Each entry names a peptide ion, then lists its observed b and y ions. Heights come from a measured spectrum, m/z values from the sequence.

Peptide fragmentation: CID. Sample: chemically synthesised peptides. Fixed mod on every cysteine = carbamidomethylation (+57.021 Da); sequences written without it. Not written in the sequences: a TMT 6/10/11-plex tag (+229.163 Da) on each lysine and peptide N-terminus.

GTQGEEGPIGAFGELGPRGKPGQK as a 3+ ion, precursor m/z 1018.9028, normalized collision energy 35
(1112.6520, 999) = y18 2+
(748.4773, 583) = y10 2+
(831.4046, 483) = b6
(1177.1732, 483) = y19 2+
(1199.1500, 400) = b20 2+
(658.4086, 366) = y4
(979.0728, 366) = y15 2+
(992.0103, 366) = b18 2+
(1270.2053, 366) = y21 2+
(1084.1412, 333) = y17 2+
(702.3620, 266) = b5
(915.0435, 216) = y13 2+
(1340.2164, 216) = b23 2+
(1559.7539, 216) = b14
(888.4260, 200) = b7
(1325.8418, 183) = y8
(841.5093, 166) = y12 2+
(950.5621, 150) = y14 2+
(1098.5629, 150) = b9
(376.2757, 133) = y1
(691.9352, 117) = y9 2+
(1226.6215, 117) = b11
(1373.6898, 117) = b12
(1382.8633, 117) = y9
(1384.7584, 117) = y23 2+
(516.2979, 100) = b3
(1072.6879, 100) = y6
(1155.5844, 100) = b10
(1334.2346, 100) = y22 2+
(536.8476, 83) = y6 2+
(573.3194, 67) = b4
(663.4245, 67) = y8 2+
(812.9986, 67) = y11 2+
(1241.6946, 67) = y20 2+
(1276.1871, 67) = b22 2+
(1495.9473, 67) = y10
(1672.8380, 67) = b15
(388.2393, 50) = b2
(1035.6149, 50) = y16 2+
(1729.8595, 50) = b16
(1228.7891, 33) = y7
(1430.7113, 33) = b13
(1957.1383, 33) = y15
(329.7079, 17) = y4 2+
(504.3343, 17) = y2
(561.3558, 17) = y3
(614.8981, 17) = y7 2+
(1247.6764, 17) = b21 2+
(1624.9899, 17) = y11
(1682.0114, 17) = y12

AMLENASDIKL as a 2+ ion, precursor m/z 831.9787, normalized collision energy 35
(602.4438, 999) = y3
(1061.5134, 979) = b8
(766.4313, 709) = b10 2+
(674.3745, 350) = b4
(989.5829, 320) = y7
(788.4174, 300) = b5
(432.2478, 270) = b2
(489.3598, 260) = y2
(804.5028, 240) = y5
(1118.6255, 240) = y8
(545.3318, 220) = b3
(859.4545, 200) = b6
(1231.7096, 180) = y9
(1174.5975, 150) = b9
(1362.7500, 150) = y10
(301.2073, 140) = b1
(875.5400, 140) = y6
(717.4708, 120) = y4
(946.4865, 80) = b7
(681.8787, 20) = y10 2+
(559.8163, 10) = y8 2+
(616.3584, 10) = y9 2+

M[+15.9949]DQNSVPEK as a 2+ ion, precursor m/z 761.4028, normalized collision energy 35
(602.3711, 999) = y3
(920.4345, 333) = b6
(376.2757, 222) = y1
(902.5145, 222) = y6
(1030.5730, 222) = y7
(492.2325, 111) = b2
(1146.5299, 111) = b8

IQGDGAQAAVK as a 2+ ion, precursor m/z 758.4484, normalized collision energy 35
(643.3613, 999) = b4
(873.5355, 880) = y7
(376.2757, 408) = y1
(546.3813, 263) = y3
(1140.6211, 223) = b10
(471.3128, 210) = b2
(475.3441, 210) = y2
(343.2543, 197) = b1
(1173.6425, 197) = y10
(1041.5526, 184) = b9
(1045.5840, 184) = y9
(617.4184, 171) = y4
(970.5155, 158) = b8
(899.4784, 145) = b7
(771.4199, 92) = b6
(745.4769, 79) = y5
(700.3827, 66) = b5
(528.3343, 53) = b3
(988.5625, 53) = y8
(816.5141, 39) = y6
(587.3249, 13) = y10 2+

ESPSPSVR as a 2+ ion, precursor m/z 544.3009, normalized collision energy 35
(729.3890, 999) = y7
(630.3297, 959) = b4
(642.3569, 689) = y6
(913.4828, 609) = b7
(359.2128, 579) = b1
(446.2448, 500) = b2
(814.4144, 470) = b6
(175.1190, 340) = y1
(458.2722, 180) = y4
(274.1874, 60) = y2
(273.1557, 40) = y5 2+
(727.3824, 40) = b5
(361.2194, 30) = y3
(321.6821, 10) = y6 2+
(545.3042, 10) = y5